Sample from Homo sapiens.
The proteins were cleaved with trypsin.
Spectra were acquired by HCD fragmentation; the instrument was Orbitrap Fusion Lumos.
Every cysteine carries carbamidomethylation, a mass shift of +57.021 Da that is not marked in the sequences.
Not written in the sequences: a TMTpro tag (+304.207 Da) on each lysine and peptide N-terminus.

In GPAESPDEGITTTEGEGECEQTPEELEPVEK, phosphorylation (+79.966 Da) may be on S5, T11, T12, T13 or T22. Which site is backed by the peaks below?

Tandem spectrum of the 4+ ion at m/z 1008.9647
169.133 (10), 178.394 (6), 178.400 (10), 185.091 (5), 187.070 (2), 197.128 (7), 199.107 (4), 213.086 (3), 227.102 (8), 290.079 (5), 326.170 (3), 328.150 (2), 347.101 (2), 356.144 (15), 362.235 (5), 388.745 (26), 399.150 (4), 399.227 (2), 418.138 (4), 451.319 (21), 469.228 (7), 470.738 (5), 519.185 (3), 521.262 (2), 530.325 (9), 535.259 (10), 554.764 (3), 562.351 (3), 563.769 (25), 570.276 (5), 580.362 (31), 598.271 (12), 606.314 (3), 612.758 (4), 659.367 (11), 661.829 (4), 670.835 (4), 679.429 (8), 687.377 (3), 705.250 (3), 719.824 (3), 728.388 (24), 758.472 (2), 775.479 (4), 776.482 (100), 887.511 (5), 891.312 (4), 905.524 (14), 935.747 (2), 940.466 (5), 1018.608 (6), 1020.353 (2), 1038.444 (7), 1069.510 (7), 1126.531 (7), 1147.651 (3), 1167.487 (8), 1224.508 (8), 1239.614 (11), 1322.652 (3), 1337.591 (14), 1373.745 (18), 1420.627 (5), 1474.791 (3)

The position is S5, as in GPAES(+79.97)PDEGITTTEGEGECEQTPEELEPVEK. A fit to b8 at 1167.487, b9 at 1224.508 and b10 at 1337.591 is obtained with S5 and not with T11. Ion evidence (b8 at 1167.487, b9 at 1224.508 and b10 at 1337.591) fits S5, not T12. Agreement with b8 at 1167.487, b9 at 1224.508 and b10 at 1337.591 is found for S5 but not for T13.

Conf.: 99%
What each peak is: 169.133 int PV-28, 185.091 int PD-28, 187.070 int EG, 197.128 int PV, 199.107 int TP, 213.086 int PD, 227.102 int PE, 290.079 int EC, 326.170 int EPV, 328.150 int TPE, 347.101 int GEC, 356.144 int PEE, 362.235 b1, 388.745 y4^2, 399.150 int PDEG, 418.138 int CEQ, 451.319 y1, 469.228 int PEEL, 519.185 int CEQT, 530.325 b3, 562.351 y2-18, 580.362 y2, 598.271 int PEELE, 659.367 b4, 679.429 y3, 687.377 y9^2, 728.388 b5-98, 758.472 y4-18, 776.482 y4, 887.511 y5-18, 905.524 y5, 940.466 b7-98, 1018.608 y6, 1038.444 b7, 1069.510 b8-98, 1126.531 b9-98, 1147.651 y7, 1167.487 b8, 1224.508 b9, 1239.614 b10-98, 1337.591 b10, 1373.745 y9, 1420.627 b11-18, 1474.791 y10